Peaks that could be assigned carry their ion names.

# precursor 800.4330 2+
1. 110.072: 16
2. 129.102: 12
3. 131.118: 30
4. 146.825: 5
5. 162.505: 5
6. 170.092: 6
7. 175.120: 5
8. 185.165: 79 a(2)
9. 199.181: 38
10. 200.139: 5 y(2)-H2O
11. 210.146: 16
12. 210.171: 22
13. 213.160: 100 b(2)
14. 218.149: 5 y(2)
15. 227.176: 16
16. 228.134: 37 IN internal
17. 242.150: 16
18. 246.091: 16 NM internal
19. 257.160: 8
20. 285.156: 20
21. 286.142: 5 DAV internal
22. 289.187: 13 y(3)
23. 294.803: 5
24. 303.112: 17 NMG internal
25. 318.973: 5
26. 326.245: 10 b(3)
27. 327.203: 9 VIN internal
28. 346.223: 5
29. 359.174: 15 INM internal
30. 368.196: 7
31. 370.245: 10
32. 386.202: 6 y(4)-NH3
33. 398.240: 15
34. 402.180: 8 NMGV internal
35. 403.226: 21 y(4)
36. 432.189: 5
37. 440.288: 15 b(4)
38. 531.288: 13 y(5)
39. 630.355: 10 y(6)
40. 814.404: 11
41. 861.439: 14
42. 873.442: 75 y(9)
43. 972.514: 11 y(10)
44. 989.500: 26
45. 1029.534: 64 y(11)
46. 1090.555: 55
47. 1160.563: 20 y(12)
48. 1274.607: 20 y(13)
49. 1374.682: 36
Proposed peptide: IVINMGVGDAVQNAKA
Probability: 99%
Other candidates: none
Modifications: none
Mass error: +4.0 ppm
Share of listed intensity explained: 58%
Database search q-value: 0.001
Protein: Large ribosomal subunit protein uL5 (rplE, P12877)
Residues: 34-49
Taxon: Bacillus subtilis
Residues whose order the peaks leave open: I1-V2, G8-A10, K15-A16

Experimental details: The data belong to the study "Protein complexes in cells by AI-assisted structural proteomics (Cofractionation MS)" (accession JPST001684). The sample material stems from Bacillus subtilis subsp. subtilis str. 168. Sample details: strain: 168. The protease used was trypsin. Instrument: Q Exactive.